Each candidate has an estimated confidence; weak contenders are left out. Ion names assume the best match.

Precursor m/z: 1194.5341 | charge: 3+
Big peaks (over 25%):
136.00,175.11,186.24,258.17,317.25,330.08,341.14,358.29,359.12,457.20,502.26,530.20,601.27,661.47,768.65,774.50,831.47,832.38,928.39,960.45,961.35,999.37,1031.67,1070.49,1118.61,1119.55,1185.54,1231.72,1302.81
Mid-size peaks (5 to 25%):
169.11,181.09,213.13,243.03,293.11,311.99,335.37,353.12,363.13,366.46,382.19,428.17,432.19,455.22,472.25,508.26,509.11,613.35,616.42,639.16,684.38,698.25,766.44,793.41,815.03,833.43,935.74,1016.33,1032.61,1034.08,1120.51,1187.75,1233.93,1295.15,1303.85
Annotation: none made
Ranking: unassigned
Measured neutral mass: 3580.580 Da

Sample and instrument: Origin (species): Mus musculus. For these measurements the instrument was Orbitrap Fusion Lumos. Fragment masses are of low resolution, good to about 0.5 m/z.